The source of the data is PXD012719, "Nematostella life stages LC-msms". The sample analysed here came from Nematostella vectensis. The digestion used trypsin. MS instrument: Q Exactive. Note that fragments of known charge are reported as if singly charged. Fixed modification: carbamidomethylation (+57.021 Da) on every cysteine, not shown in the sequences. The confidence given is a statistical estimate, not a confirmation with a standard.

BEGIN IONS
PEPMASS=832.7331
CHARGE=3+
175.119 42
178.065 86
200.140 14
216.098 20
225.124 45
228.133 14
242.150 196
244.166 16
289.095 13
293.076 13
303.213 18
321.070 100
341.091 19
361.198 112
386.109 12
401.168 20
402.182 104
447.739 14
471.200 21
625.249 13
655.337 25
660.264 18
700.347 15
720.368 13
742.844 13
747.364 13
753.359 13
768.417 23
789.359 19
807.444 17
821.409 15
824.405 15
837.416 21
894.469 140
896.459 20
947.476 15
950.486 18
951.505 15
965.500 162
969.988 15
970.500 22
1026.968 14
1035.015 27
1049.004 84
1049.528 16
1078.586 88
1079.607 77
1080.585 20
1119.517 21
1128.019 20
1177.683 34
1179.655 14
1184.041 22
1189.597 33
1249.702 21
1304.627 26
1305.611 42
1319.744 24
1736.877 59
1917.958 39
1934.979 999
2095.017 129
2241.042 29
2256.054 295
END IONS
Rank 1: LQCCPTSDGSAAAVLASEEFVRK
Certainty: probable
Modifications: only the fixed ones
Elemental formula: C104H170N30O37S2
Calculated mass: 2495.1785 Da
Mass error: -0.4 ppm
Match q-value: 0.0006
Taxon: Nematostella vectensis
Order taken from the database: L1-Q2, P5-T6, S7-A11, A12-V14, E18-V21, R22-K23
Assignments: 216.098 = internal-GSA, 225.124 = b2-NH3, 242.150 = b2, 289.095 = internal-QC, 293.076 = internal-CC-CO, 303.213 = y2, 321.070 = internal-CC, 401.168 = internal-PTSD, 402.182 = b3, 447.739 = y7²⁺, 807.444 = y6, 894.469 = y7, 947.476 = y8-H2O, 965.500 = y8, 1078.586 = y9, 1119.517 = y21-NH3²⁺, 1128.019 = y21²⁺, 1319.744 = y12, 1736.877 = y17, 1917.958 = y19-NH3, 1934.979 = y19, 2095.017 = y20